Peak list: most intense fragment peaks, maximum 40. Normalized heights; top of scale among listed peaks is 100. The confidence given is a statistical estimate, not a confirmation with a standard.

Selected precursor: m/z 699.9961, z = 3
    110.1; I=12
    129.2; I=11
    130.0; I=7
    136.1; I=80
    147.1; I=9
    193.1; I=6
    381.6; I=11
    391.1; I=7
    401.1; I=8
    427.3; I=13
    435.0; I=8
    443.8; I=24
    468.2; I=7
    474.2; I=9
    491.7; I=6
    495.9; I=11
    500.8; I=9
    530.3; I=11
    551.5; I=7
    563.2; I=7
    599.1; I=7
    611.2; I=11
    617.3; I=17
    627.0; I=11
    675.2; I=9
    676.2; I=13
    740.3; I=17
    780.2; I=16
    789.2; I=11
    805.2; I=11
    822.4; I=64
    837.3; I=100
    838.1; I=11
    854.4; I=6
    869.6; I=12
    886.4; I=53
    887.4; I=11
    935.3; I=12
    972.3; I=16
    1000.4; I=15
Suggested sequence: REDESYGYVLPNHM[Oxidation]MLK - 0.90; else REDESYGYVLPNHMM[Oxidation]LK - 0.05
The site of the modification is ambiguous.
Theoretical neutral mass: 2096.9659 Da | Precursor error: +0.2 ppm | Intensity explained: 58% | Neutral mass: 2096.966 Da
Fragment ions for the leading candidate: 110.1 = imm. H, 129.2 = a1 or y1-H2O, 136.1 = imm. Y, 147.1 = y1, 391.1 = y3, 401.1 = b3, 443.8 = y7²⁺, 530.3 = b4, 617.3 = b5, 675.2 = y5, 780.2 = b6, 789.2 = y6, 837.3 = b7, 854.4 = b14²⁺, 886.4 = y7, 887.4 = y7 M+1, 1000.4 = b8

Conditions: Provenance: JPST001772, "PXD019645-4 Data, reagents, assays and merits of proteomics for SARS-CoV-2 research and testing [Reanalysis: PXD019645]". Digestion of the proteins employed trypsin. Spectra from Orbitrap Fusion Lumos. Fragment masses are of low resolution, good to about 0.5 m/z.